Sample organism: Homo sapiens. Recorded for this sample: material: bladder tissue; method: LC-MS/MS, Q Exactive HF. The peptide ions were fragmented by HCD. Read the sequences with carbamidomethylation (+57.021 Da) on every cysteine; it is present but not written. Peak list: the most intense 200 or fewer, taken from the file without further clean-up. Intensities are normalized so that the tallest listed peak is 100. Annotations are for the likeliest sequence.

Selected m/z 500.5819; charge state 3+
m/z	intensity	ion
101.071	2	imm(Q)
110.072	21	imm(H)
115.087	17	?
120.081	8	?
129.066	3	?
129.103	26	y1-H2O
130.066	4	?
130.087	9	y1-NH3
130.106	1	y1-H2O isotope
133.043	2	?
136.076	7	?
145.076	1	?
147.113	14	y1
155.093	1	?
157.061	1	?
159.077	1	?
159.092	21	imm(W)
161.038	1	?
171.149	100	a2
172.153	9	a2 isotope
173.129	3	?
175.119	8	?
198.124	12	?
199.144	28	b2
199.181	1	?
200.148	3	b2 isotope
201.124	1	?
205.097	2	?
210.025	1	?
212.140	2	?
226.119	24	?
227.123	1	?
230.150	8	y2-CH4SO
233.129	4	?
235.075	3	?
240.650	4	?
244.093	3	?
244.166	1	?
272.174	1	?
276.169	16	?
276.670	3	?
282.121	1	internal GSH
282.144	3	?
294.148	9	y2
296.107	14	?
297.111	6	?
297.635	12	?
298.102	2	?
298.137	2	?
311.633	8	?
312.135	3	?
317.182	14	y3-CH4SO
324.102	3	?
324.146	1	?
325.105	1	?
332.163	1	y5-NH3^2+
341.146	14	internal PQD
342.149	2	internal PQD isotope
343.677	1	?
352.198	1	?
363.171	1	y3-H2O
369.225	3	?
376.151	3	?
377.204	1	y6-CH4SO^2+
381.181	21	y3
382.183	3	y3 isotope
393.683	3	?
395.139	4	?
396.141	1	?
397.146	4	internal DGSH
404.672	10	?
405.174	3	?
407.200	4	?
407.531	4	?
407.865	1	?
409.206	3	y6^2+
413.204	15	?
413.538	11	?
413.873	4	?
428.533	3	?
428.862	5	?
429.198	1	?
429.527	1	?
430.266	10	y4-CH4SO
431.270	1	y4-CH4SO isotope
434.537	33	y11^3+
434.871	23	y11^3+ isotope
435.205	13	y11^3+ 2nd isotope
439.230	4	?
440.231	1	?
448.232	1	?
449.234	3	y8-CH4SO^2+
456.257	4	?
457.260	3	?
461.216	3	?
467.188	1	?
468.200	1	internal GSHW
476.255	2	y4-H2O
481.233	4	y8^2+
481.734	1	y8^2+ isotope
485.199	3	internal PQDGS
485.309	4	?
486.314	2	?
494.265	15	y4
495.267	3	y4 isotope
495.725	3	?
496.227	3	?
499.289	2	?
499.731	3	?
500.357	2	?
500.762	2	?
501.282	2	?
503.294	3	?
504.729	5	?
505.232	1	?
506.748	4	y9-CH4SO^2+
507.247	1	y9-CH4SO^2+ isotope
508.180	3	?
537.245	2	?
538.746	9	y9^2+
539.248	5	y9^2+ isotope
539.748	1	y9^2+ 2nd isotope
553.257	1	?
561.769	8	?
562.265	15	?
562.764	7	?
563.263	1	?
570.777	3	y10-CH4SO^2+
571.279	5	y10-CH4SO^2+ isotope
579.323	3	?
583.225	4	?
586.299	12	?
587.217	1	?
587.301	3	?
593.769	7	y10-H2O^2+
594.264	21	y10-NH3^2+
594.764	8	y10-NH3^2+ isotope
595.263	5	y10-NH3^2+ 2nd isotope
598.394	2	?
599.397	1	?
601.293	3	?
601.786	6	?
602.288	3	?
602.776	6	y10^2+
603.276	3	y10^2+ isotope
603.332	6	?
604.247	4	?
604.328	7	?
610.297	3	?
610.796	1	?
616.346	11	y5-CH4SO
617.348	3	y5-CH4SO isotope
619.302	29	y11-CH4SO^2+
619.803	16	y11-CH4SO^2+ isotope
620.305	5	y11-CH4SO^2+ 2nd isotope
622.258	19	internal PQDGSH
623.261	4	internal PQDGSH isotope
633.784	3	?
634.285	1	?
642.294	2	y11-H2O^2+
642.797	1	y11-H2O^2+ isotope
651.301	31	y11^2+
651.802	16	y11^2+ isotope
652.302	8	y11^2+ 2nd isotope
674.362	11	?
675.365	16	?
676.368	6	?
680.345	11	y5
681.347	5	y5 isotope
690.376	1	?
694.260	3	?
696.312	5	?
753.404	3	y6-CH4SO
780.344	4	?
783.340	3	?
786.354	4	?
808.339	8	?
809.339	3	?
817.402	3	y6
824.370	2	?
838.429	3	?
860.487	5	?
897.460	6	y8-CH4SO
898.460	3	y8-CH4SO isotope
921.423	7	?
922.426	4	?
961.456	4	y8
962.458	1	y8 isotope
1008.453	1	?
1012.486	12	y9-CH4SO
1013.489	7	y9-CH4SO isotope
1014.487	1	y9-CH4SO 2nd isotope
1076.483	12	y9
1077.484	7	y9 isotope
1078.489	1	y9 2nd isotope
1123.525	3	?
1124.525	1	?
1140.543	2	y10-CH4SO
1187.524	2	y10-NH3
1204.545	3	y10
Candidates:
1. VVPQDGSHWLSM[Oxidation]K (confidence 0.99)
Chemical formula: C66H102N18O20S; Monoisotopic mass: 1498.7238 Da; Precursor mass error: +0.0 ppm; Share of listed intensity explained: 59%; Bond coverage: 10 of 12; Measured neutral mass: 1498.724 Da